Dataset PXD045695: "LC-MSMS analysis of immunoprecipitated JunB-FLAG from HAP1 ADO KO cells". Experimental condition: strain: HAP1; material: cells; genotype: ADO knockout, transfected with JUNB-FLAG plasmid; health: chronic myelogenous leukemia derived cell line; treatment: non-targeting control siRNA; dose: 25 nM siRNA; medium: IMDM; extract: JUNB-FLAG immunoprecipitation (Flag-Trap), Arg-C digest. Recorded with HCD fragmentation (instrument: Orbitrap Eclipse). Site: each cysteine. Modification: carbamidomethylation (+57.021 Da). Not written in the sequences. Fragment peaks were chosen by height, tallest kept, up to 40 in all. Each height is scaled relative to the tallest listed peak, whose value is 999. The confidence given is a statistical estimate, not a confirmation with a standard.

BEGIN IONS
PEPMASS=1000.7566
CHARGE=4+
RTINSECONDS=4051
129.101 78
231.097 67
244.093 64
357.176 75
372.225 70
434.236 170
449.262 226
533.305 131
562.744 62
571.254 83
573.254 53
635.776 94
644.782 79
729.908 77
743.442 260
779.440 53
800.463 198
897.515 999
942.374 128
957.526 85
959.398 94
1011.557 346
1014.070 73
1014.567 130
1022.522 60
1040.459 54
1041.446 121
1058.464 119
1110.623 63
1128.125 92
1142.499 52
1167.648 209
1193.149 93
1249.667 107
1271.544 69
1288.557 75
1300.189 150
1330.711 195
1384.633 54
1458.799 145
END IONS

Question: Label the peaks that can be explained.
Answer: 434.236 = y4; 533.305 = y5; 743.442 = y7; 372.225 = y7²⁺; 800.463 = y8; 897.515 = y9; 449.262 = y9²⁺; 1011.557 = y10; 1110.623 = y11; 1167.648 = y12; 1330.711 = y13; 1458.799 = y14; 729.908 = y14²⁺; 779.440 = y15²⁺; 957.526 = y18²⁺; 1014.070 = y19²⁺; 1128.125 = y21²⁺; 1249.667 = y23²⁺; 1300.189 = y24²⁺; 959.398 = b8; 1058.464 = b9; 1288.557 = b11; 644.782 = b11²⁺; 942.374 = b8-NH3; 1040.459 = b9-H2O; 1041.446 = b9-NH3; 571.254 = b10-H2O²⁺; 635.776 = b11-H2O²⁺; 231.097 = int(TE); 244.093 = int(NE); 357.176 = int(LDQ); 1014.567 = y19²⁺ 13C

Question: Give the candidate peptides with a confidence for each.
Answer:
1) QEDKDDLDVTELTNEDLLDQLVKYGVNPGPIVGTTR (0.99)

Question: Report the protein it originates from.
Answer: Lamina-associated polypeptide 2, isoform alpha (TMPO, P42166), residues 104 to 139.

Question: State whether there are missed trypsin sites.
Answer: Uncut after K4 and K23; total 2.

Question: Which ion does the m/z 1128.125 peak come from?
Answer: The ion y21²⁺ accounts for m/z 1128.125: the last 21 residues (DLLDQLVKYGVNPGPIVGTTR), charge 2+.